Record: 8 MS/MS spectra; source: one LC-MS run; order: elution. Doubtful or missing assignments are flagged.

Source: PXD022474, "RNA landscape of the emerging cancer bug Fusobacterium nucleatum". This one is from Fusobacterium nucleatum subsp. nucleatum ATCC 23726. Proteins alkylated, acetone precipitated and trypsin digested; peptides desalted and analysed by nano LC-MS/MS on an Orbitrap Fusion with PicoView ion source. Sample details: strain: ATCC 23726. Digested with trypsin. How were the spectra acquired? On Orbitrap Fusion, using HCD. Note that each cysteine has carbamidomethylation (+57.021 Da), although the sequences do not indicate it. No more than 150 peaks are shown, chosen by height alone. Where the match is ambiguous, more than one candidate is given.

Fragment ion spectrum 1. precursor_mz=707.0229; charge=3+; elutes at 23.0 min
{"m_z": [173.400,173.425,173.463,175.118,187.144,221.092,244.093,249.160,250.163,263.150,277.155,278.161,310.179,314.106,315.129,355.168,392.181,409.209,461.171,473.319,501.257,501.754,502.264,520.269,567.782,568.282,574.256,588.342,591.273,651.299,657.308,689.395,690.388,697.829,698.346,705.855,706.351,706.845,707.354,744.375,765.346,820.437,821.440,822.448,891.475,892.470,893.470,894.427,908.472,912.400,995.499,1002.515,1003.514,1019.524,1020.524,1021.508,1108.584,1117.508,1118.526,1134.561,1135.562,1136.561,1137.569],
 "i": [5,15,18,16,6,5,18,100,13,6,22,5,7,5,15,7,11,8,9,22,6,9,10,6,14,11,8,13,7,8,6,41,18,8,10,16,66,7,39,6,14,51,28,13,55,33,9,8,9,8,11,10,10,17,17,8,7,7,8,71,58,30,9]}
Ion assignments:
b2	263.150
y2	310.179
y4-18	520.269
b6	651.299
b8	765.346
b9	912.400
y8	995.499
y9	1108.584
Rank 1: (+26.02)-HVTTGEGGM(+15.99)VLTNNKEVYK, 0.35
Measured neutral mass: 2118.047 Da

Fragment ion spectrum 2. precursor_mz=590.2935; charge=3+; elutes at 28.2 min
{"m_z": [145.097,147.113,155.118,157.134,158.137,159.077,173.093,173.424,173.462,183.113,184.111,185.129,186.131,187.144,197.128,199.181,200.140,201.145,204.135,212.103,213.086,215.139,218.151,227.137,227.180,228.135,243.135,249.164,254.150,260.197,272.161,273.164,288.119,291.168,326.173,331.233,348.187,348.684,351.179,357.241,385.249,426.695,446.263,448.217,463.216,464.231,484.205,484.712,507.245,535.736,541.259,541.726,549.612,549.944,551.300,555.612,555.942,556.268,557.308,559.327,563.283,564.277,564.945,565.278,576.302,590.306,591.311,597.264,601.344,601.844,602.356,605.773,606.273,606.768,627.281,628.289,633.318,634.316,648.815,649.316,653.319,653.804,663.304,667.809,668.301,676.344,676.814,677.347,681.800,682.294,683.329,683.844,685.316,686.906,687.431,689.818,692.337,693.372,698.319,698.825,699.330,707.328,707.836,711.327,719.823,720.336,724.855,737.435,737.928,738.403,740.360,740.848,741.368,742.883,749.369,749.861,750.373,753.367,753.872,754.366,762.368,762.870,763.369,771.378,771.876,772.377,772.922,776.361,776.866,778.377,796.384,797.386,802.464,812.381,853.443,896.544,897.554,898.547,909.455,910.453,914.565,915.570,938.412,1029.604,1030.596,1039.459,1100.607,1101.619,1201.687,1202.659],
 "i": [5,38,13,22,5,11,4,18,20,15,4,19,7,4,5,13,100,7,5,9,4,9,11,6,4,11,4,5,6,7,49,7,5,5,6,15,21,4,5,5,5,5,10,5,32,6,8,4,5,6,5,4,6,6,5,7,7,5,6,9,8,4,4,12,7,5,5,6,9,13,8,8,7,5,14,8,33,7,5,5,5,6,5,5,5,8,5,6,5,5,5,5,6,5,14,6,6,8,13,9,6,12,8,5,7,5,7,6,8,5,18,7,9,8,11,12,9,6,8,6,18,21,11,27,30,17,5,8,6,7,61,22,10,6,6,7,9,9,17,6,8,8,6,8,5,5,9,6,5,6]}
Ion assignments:
y1	147.113
a2	200.140
a2 iso1	201.145
y2	218.151
b2	228.135
int IGT-18	254.150
int IGT	272.161
int IGT iso1	273.164
y3	331.233
y4	446.263
b11-17^2	597.264
b11^2	605.773
b11^2 iso1	606.273
y11^2	648.815
y11^2 iso1	649.316
b12-17^2	653.804
y12-18^2	683.329
y6	687.431
y12^2	692.337
b13^2	719.823
y14-18^2	762.368
y14-17^2	762.870
y14-17^2 iso1	763.369
y14^2	771.378
y14^2 iso1	771.876
y14^2 iso2	772.377
b14^2	776.361
b14^2 iso1	776.866
y7	802.464
y8-17	938.412
Rank 1: NIGTSLVEDDKLDLAK, carrying a calcium ion in place of two protons (+37.947 Da) at an undetermined site, 0.90
Protein match: Phosphoglycerate kinase (pgk, Q8RFN7) | Protein's organism: Fusobacterium nucleatum | Measured neutral mass: 1767.859 Da

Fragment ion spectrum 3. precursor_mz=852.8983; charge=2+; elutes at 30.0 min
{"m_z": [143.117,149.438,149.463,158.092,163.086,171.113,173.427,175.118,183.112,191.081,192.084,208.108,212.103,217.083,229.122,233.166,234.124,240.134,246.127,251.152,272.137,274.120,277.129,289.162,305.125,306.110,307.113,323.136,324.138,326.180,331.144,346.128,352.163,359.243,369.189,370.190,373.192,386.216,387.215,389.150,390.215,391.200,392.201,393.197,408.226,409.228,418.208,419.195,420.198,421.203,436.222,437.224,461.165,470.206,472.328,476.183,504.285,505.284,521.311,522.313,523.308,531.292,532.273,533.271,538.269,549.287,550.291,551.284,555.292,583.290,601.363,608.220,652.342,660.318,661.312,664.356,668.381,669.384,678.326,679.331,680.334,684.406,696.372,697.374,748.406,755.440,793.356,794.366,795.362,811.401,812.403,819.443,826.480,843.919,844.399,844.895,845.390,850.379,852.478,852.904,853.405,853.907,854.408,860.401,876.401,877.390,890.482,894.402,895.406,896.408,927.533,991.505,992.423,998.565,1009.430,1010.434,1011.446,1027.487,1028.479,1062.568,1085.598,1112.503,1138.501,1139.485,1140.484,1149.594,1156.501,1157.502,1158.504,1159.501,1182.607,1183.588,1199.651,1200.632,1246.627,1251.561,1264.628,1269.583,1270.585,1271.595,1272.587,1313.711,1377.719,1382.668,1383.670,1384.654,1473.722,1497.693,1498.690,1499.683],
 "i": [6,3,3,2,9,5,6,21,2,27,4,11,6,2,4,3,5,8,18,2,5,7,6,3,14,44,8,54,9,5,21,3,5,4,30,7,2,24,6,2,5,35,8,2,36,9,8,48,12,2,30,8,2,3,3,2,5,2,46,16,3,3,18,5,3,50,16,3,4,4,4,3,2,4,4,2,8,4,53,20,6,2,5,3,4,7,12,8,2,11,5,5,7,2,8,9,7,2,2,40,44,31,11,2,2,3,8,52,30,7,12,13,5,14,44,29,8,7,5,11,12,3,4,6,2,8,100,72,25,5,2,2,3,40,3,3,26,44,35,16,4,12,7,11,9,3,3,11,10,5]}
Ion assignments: -
Rank 1: no peptide assigned
Measured neutral mass: 1703.782 Da

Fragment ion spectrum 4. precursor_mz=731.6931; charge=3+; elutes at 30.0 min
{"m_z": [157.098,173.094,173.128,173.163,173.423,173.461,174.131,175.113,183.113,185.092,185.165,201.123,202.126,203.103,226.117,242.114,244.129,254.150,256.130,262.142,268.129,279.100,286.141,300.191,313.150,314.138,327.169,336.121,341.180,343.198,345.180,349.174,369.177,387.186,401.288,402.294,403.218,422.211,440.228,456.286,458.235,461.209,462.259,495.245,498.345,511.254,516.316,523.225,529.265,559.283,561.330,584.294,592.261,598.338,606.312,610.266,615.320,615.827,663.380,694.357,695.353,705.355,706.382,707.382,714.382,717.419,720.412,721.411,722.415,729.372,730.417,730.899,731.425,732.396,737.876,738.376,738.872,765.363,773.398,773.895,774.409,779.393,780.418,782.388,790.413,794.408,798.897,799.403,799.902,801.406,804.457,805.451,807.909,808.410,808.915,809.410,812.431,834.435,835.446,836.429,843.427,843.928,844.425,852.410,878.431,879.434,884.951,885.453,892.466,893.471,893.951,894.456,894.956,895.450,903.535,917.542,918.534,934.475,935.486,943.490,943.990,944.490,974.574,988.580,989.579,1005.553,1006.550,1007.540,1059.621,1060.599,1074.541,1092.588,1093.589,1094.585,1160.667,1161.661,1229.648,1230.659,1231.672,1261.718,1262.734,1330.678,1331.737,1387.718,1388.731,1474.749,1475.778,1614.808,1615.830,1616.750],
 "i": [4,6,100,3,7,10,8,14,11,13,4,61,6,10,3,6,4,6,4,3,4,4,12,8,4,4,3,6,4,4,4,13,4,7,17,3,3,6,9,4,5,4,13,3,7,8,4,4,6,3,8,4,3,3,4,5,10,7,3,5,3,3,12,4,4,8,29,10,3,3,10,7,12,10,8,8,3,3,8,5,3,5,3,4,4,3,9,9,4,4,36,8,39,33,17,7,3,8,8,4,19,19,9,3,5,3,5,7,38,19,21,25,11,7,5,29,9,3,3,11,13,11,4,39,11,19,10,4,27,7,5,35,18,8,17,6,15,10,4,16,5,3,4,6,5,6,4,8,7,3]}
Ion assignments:
b2	279.100
b3	336.121
y3	401.288
y3 iso1	402.294
y4	498.345
y13^2	790.413
y7	903.535
y8	974.574
y11	1331.737
Rank 1: YDGLYTM(+15.99)EDLANYKPLIR picked at isotope +2, 0.30
Measured neutral mass: 2192.057 Da (M+2 peak)

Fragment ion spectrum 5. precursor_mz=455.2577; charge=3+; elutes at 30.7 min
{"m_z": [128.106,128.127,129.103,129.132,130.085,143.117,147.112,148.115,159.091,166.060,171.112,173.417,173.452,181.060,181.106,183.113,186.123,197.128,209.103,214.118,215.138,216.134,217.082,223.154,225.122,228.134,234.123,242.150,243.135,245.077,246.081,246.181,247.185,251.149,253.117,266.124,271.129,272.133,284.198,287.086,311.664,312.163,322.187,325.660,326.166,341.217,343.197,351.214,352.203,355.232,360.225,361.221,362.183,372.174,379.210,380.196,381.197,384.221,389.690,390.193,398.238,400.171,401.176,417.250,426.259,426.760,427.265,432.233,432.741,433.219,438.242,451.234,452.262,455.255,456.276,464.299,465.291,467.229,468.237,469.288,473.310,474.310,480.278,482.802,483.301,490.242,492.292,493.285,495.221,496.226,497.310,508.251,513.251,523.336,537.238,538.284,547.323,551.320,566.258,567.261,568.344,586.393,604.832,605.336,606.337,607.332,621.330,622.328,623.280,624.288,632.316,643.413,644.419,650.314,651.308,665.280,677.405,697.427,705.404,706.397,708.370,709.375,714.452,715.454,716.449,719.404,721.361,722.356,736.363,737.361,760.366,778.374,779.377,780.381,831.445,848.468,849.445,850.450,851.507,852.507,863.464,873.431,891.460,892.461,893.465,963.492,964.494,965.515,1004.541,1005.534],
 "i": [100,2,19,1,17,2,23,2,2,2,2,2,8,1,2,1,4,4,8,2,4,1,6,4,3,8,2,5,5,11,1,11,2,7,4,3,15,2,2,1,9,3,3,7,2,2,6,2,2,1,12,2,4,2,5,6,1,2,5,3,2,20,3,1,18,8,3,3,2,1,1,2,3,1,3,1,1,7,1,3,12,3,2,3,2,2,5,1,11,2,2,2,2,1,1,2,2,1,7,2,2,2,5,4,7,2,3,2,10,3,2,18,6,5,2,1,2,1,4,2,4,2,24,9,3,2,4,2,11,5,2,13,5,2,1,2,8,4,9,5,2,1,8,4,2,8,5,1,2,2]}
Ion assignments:
a1	128.106
y1-18	129.103
y1-17	130.085
int GI-28	143.117
y1	147.112
y1 iso1	148.115
int GI	171.112
int NV-28	186.123
int HA	209.103
int NV	214.118
int DE-28	217.082
int LH-28	223.154
int LN	228.134
int AGI	242.150
a2	243.135
int DE	245.077
int DE iso1	246.081
y2	246.181
y2 iso1	247.185
int LH	251.149
b2-18	253.117
int HAG	266.124
b2	271.129
b2 iso1	272.133
int GIL	284.198
int LHA	322.187
b5^2	325.660
int ILN	341.217
y3-17	343.197
int AGIL	355.232
y3	360.225
int ELH-18	362.183
a3	372.174
int LHAG	379.210
int ELH	380.196
int ELH iso1	381.197
b7^2	389.690
b7^2 iso1	390.193
int GILN	398.238
b3	400.171
b3 iso1	401.176
y8^2	426.259
y8^2 iso1	426.760
y8^2 iso2	427.265
p^3	455.255
y4	473.310
y4 iso1	474.310
y9^2	482.802
y9^2 iso1	483.301
int DELH	495.221
int DELH iso1	496.226
b4	513.251
y10^2	547.323
y5	586.393
y11^2	604.832
y11^2 iso1	605.336
y6	643.413
y6 iso1	644.419
b5	650.314
y7-17	697.427
y7	714.452
y7 iso1	715.454
b7-18	760.366
b7	778.374
b7 iso1	779.377
b7 iso2	780.381
y8	851.507
y8 iso1	852.507
a8	863.464
b8	891.460
b8 iso1	892.461
b8 iso2	893.465
b9	1004.541
Rank 1: (+42.01)-LDELHAGILNVK, 0.90
Modified residues: acetylation on the N-terminus | Molecular formula: C61H102N16O19 | Bonds covered: 11 of 11 | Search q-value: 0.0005 | Protein match: DegT/DnrJ/EryC1/StrS aminotransferase family protein (degT, D5RFH1) | Protein's organism: Fusobacterium nucleatum | Measured neutral mass: 1362.751 Da

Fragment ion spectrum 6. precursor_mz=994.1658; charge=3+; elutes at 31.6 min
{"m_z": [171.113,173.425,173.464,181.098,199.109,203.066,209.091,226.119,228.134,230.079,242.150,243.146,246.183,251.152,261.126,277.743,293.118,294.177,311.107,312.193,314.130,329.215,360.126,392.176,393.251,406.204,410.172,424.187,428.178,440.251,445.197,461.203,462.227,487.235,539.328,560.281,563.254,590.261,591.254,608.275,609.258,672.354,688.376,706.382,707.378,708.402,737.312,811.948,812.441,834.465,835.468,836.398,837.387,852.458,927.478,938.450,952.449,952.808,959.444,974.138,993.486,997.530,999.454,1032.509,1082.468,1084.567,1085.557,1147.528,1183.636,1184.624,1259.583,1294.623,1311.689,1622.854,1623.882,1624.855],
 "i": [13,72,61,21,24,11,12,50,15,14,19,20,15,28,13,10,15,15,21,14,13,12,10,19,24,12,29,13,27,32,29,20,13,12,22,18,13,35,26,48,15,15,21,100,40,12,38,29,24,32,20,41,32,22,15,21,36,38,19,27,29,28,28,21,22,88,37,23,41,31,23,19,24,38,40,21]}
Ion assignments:
b2	203.066
y2	246.183
int LPT	312.193
y3	393.251
b7-17^2	410.172
b4-17	428.178
int PTLQ	440.251
b4	445.197
int PTDF	461.203
b5-18	590.261
b5	608.275
y6-18	688.376
y6	706.382
b6	737.312
y7	834.465
y7 iso1	835.468
y14-18^2	852.458
y8	997.530
b8	999.454
y9	1183.636
b10	1259.583
b21^2	1294.623
y13	1624.855
Rank 1: DSNKYEVYM(+15.99)LPTLQVWYKPTDFVK, 0.75
Measured neutral mass: 2979.476 Da

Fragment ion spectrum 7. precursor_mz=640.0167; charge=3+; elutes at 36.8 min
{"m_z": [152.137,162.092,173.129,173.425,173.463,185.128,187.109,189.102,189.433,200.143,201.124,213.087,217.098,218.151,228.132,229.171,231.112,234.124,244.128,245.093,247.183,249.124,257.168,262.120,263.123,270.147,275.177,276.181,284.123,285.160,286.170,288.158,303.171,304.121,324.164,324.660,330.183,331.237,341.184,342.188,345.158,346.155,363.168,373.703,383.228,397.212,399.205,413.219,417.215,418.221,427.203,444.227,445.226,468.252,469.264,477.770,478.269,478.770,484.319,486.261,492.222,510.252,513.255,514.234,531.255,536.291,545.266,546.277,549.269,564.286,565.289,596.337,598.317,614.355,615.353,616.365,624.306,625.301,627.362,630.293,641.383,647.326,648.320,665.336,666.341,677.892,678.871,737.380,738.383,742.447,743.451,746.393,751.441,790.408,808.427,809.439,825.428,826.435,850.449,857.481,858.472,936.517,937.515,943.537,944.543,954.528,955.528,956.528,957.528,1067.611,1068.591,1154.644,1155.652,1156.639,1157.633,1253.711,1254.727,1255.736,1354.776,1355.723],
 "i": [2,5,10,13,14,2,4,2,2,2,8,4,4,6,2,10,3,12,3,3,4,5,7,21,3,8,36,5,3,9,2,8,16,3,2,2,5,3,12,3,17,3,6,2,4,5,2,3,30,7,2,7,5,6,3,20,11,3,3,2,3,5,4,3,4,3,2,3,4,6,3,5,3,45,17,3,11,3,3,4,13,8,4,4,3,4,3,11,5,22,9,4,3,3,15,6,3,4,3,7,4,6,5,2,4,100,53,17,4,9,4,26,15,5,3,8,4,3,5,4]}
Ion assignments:
int LA	185.128
int VS	187.109
y2-17	201.124
int PD	213.087
y2	218.151
int FT-18	231.112
int FN-28	234.124
int FT	249.124
int FN	262.120
int FN iso1	263.123
int TVS-18	270.147
a2	275.177
a2 iso1	276.181
int PGE	284.123
b2-18	285.160
int TVS	288.158
b2	303.171
y3	331.237
int PDK	341.184
int PDK iso1	342.188
int NFT-18	345.158
int NFT	363.168
int PGEL	397.212
b3-18	399.205
b3	417.215
b3 iso1	418.221
int PGELA	468.252
y9-17^2	469.264
y9^2	477.770
y9^2 iso1	478.269
y9^2 iso2	478.770
a4	536.291
b4-18	546.277
b4	564.286
b4 iso1	565.289
y6-18	596.337
y6	614.355
y6 iso1	615.353
int PDKPGE	624.306
y12^2	627.362
b5-18	647.326
b5	665.336
b5 iso1	666.341
y13^2	677.892
y7	742.447
y7 iso1	743.451
b6-18	746.393
y15^2	808.427
y8	857.481
y9-18	936.517
y9-18 iso1	937.515
y9	954.528
y9 iso1	955.528
y9 iso2	956.528
y9 iso3	957.528
y10	1067.611
y11	1154.644
y11 iso1	1155.652
y12	1253.711
y13	1354.776
Rank 1: (+42.01)-IFNFTVSIPDKPGELAK, 0.85
Modified residues: acetylation on the N-terminus | Molecular formula: C90H140N20O26 | Bonds covered: 12 of 16 | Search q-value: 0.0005 | Protein match: threonine ammonia-lyase (ilvA, D5RDB3) | Protein's organism: Fusobacterium nucleatum | Measured neutral mass: 1917.028 Da

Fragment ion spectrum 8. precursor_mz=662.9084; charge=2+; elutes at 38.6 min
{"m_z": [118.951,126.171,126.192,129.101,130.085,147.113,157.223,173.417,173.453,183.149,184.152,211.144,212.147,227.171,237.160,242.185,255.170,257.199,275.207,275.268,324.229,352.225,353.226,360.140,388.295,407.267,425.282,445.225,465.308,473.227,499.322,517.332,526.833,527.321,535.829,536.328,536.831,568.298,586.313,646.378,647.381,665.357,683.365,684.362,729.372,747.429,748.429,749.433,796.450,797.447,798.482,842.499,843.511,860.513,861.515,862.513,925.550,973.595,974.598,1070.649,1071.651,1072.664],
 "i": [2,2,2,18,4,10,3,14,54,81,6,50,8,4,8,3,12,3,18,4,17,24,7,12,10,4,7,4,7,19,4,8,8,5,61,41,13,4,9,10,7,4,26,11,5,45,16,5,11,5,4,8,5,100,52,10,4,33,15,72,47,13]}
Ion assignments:
y1-18	129.101
y1-17	130.085
y1	147.113
int LP-28	183.149
int LP-28 iso1	184.152
int LP	211.144
int LP iso1	212.147
a2	227.171
b2-18	237.160
int IK	242.185
b2	255.170
y2-18	257.199
y2	275.207
a3	324.229
b3	352.225
b3 iso1	353.226
int TEE	360.140
y3	388.295
b4	465.308
int LTEE	473.227
y4-18	499.322
y4	517.332
y9-17^2	527.321
y9^2	535.829
y9^2 iso1	536.328
y9^2 iso2	536.831
y5	646.378
y5 iso1	647.381
int PILTEE	683.365
int PILTEE iso1	684.362
y6	747.429
y6 iso1	748.429
y6 iso2	749.433
y7-18	842.499
y7	860.513
y7 iso1	861.515
y7 iso2	862.513
y8	973.595
y8 iso1	974.598
y9	1070.649
y9 iso1	1071.651
y9 iso2	1072.664
Rank 1: (+27.99)-ILPILTEEIKK, 0.85
Modified residues: formylation on the N-terminus | Molecular formula: C62H109N13O18 | Bonds covered: 9 of 10 | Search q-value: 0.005 | Protein match: Electron transfer flavoprotein FAD-binding domain protein (etfA, D5RDU7) | Protein's organism: Fusobacterium nucleatum | Measured neutral mass: 1323.802 Da